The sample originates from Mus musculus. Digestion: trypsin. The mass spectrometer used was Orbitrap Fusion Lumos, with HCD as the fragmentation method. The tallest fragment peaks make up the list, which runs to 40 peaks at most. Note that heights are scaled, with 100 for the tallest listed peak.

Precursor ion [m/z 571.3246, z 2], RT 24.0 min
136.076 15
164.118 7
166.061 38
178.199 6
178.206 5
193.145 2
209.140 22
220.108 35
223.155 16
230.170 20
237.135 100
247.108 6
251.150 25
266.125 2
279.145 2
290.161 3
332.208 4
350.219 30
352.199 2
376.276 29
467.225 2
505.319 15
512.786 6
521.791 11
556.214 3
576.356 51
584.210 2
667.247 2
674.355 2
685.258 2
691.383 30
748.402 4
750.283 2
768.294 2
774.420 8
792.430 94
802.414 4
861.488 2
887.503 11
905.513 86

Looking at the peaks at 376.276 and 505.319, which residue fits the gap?
Subtraction gives 129.043, which matches the residue mass of glutamate (E) (129.043).

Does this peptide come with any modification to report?
Modified: yes (a TMT 6/10/11-plex tag on K8).

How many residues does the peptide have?
Peptide length = 8 residues.

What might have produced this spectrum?
VHLTDAEK[TMT6plex]
Confidence: firm

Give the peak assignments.
m/z 209.140: a2
m/z 223.155: internal HL-CO
m/z 230.170: intact tag
m/z 237.135: b2
m/z 251.150: internal HL
m/z 332.208: b3-H2O
m/z 350.219: b3
m/z 352.199: internal HLT
m/z 376.276: y1
m/z 467.225: internal HLTD
m/z 505.319: y2
m/z 512.786: y7-H2O²⁺
m/z 521.791: y7²⁺
m/z 576.356: y3
m/z 674.355: y4-NH3
m/z 691.383: y4
m/z 774.420: y5-H2O
m/z 792.430: y5
m/z 887.503: y6-H2O
m/z 905.513: y6

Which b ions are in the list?
b2 and b3.